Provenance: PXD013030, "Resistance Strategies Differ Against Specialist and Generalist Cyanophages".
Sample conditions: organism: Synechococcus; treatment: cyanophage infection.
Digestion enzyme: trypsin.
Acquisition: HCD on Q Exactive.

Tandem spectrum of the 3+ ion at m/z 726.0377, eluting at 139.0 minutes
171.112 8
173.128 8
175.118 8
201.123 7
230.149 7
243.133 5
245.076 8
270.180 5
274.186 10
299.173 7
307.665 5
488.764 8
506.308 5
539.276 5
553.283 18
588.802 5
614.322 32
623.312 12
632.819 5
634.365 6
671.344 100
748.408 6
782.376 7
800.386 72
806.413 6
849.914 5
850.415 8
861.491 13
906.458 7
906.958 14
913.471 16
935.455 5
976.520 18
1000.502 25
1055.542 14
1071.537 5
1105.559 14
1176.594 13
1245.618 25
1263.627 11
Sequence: AVVVHGAGGLDEASLEGPNEVR
Estimated probability: 0.99
Other possibilities: none
Mods: none
Molecular formula: C92H150N28O33
Error: -0.3 ppm
Bond coverage: 15 of 21
Measured neutral mass: 2175.091 Da
Marked peaks: 175.118 = y1 | 274.186 = y2 | 614.322 = y5 | 307.665 = y5(2+) | 671.344 = y6 | 800.386 = y7 | 913.471 = y8 | 1000.502 = y9 | 1071.537 = y10 | 171.112 = b2 | 270.180 = b3 | 506.308 = b5 | 634.365 = b7 | 748.408 = b9 | 861.491 = b10 | 976.520 = b11 | 488.764 = b11(2+) | 1105.559 = b12 | 553.283 = b12(2+) | 1176.594 = b13 | 588.802 = b13(2+) | 1263.627 = b14 | 782.376 = y7-H2O | 1245.618 = b14-H2O | 623.312 = b14-H2O(2+) | 173.128 = internal-SL-CO | 201.123 = internal-SL | 243.133 = internal-LE | 245.076 = internal-DE | 299.173 = internal-AGGL